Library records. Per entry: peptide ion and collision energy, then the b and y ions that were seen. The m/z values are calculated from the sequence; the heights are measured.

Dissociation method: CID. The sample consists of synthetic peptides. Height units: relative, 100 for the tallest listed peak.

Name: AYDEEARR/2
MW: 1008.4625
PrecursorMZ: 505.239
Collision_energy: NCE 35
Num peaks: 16
175.119 20 y1
235.108 7 b2
266.154 14 y4²⁺
330.675 2 y5²⁺
331.220 100 y2
350.135 8 b3
388.188 18 y6²⁺
402.257 15 y3
469.720 15 y7²⁺
479.177 4 b4
531.300 6 y4
608.220 3 b5
660.342 3 y5
679.257 3 b6
775.369 5 y6
835.358 19 b7

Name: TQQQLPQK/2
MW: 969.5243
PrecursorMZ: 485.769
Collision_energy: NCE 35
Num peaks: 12
147.113 2 y1
230.114 43 b2
275.171 2 y2
358.172 8 b3
371.216 2 y6²⁺
372.224 78 y3
435.246 6 y7²⁺
599.315 37 b5
613.367 22 y5
696.367 1 b6
741.425 100 y6
824.426 6 b7

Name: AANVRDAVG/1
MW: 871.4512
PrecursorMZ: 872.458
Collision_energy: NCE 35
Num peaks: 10
257.124 4 b3
356.193 7 b4
512.294 37 b5
517.273 10 y5
616.341 12 y6
627.321 100 b6
698.358 35 b7
730.384 14 y7
797.426 84 b8
801.421 6 y8

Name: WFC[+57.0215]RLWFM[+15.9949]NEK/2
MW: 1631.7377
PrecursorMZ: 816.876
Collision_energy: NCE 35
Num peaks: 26
276.155 4 y2
334.155 6 b2
342.655 2 y5²⁺
382.189 4 b5²⁺
390.198 16 y3
475.229 4 b6²⁺
492.236 4 y7²⁺
494.186 6 b3
537.234 28 y4
548.763 6 b7²⁺
570.287 4 y8²⁺
650.287 28 b4
679.302 6 b9²⁺
684.302 50 y5
723.836 14 y10²⁺
743.823 36 b10²⁺
763.371 60 b5
870.381 28 y6
949.450 100 b6
983.466 8 y7
1096.519 76 b7
1139.567 8 y8
1243.554 22 b8
1299.597 8 y9
1357.597 12 b9
1486.640 26 b10

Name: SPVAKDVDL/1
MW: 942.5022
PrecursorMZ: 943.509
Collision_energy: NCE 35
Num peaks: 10
284.160 4 b3
355.198 13 b4
483.293 20 b5
589.319 19 y5
598.320 28 b6
660.356 39 y6
697.388 100 b7
759.425 7 y7
812.415 88 b8
856.477 2 y8

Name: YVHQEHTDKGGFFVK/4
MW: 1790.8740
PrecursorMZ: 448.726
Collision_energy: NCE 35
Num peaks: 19
147.113 1 y1
263.139 4 b2
379.201 5 y10³⁺
391.732 2 y7²⁺
393.250 1 y3
397.683 2 b6²⁺
400.198 2 b3
464.902 1 y12³⁺
499.769 6 y9²⁺
510.588 100 y13³⁺
516.241 1 b13³⁺
540.318 5 y4
543.611 14 y14³⁺
549.263 5 b14³⁺
568.298 1 y10²⁺
569.767 3 b9²⁺
654.361 2 y6
765.378 1 y13²⁺
773.857 3 b13²⁺